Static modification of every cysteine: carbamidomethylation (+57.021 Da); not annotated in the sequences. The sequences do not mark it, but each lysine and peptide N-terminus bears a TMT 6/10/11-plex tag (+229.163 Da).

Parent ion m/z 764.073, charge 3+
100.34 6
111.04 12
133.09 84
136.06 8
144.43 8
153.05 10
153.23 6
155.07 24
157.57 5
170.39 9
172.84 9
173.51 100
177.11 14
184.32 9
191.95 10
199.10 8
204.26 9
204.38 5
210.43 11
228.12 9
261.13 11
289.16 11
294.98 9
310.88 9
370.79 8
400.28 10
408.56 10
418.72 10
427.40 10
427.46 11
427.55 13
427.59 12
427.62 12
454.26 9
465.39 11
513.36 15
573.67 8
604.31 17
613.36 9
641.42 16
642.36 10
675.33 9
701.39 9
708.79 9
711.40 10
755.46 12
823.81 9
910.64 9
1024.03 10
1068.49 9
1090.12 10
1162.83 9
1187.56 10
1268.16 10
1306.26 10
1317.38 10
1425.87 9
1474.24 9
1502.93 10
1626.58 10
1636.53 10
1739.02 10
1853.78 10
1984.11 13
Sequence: AVLQNTSQINQM[Oxidation]LSDLNR
Est. probability: 90%
Not ruled out: none in contention
PTMs: oxidation on M12; Formula: C92[13C]4H165N28[15N]O33S; Explained intensity: 10%; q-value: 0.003; Residues the ladder does not order: A1-V2, T6-L13, S14-L16, N17-R18
Matched peaks:
100.34 6 n/a
111.04 12 n/a
133.09 84 n/a
136.06 8 n/a
144.43 8 n/a
153.05 10 n/a
153.23 6 n/a
155.07 24 n/a
157.57 5 n/a
170.39 9 n/a
172.84 9 n/a
173.51 100 n/a
177.11 14 n/a
184.32 9 n/a
191.95 10 n/a
199.10 8 n/a
204.26 9 n/a
204.38 5 n/a
210.43 11 n/a
228.12 9 n/a
261.13 11 n/a
289.16 11 y(2)
294.98 9 n/a
310.88 9 n/a
370.79 8 n/a
400.28 10 b(2)
408.56 10 n/a
418.72 10 n/a
427.40 10 n/a
427.46 11 n/a
427.55 13 n/a
427.59 12 n/a
427.62 12 n/a
454.26 9 n/a
465.39 11 n/a
513.36 15 b(3)
573.67 8 n/a
604.31 17 y(5)
613.36 9 n/a
641.42 16 b(4)
642.36 10 n/a
675.33 9 n/a
701.39 9 n/a
708.79 9 n/a
711.40 10 n/a
755.46 12 b(5)
823.81 9 n/a
910.64 9 n/a
1024.03 10 n/a
1068.49 9 n/a
1090.12 10 n/a
1162.83 9 n/a
1187.56 10 n/a
1268.16 10 n/a
1306.26 10 n/a
1317.38 10 n/a
1425.87 9 n/a
1474.24 9 n/a
1502.93 10 n/a
1626.58 10 n/a
1636.53 10 n/a
1739.02 10 n/a
1853.78 10 n/a
1984.11 13 n/a

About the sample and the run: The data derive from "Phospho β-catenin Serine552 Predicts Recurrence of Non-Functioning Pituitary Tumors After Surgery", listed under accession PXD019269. Species sampled: Homo sapiens. Phosphoproteomic comparison of non-functioning pituitary neuroendocrine tumours grouped as non-invasive/non-recurrent, invasive and recurrent, aiming to find phosphorylation markers of recurrence after surgery. Tumour lysates were pooled per subgroup, TMT 4-plex labelled, combined, fractionated into 12 fractions and each fraction run in duplicate. Recorded for this sample: material: pituitary tumour tissue; clinical group: non-functioning pituitary tumour; extract: TiO2 phosphopeptide enrichment; tmt channels: non-invasive/non-recurrent (126), invasive (127, 129), recurrent (130); fraction: bRPLC fraction 6. Proteins were digested with trypsin. Data were collected with HCD fragmentation on LTQ Orbitrap.